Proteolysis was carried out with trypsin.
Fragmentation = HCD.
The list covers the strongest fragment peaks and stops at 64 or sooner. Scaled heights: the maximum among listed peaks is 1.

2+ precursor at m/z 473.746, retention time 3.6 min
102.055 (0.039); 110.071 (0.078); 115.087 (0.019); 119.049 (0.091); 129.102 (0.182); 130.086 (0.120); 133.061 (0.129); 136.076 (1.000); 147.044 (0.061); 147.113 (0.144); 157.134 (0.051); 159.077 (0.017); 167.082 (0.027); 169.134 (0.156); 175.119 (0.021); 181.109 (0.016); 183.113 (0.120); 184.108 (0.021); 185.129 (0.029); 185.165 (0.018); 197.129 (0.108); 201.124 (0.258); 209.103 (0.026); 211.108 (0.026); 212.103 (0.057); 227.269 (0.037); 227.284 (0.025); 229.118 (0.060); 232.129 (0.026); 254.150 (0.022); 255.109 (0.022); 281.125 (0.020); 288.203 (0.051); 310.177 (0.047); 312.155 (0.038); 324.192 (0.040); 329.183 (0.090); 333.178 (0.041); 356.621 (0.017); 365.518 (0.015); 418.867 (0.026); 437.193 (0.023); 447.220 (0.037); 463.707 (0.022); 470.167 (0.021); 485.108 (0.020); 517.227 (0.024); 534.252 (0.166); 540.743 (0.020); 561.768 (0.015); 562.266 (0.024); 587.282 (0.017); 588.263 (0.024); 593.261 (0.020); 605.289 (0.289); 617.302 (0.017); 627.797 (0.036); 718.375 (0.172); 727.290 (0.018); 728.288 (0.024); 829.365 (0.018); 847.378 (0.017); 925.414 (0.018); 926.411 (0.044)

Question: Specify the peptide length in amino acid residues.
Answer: Residues: 9.

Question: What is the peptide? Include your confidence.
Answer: EVIASNGEK
Assignment confidence: high

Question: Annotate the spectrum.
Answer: a_1 (102.06); y_1-H2O (129.10); y_1-NH3 (130.09); y_1 (147.11); a_2 (201.12); b_2-H2O (211.11); b_2 (229.12); b_3-H2O (324.19); y_3 (333.18); y_4 (447.22); y_5-NH3 (517.23); y_5 (534.25); y_6-H2O (587.28); y_6-NH3 (588.26); y_6 (605.29); y_7 (718.38)

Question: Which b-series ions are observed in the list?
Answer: b2.

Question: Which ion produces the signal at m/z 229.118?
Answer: m/z 229.118: b_2, the first 2 residues (EV), charge 1+.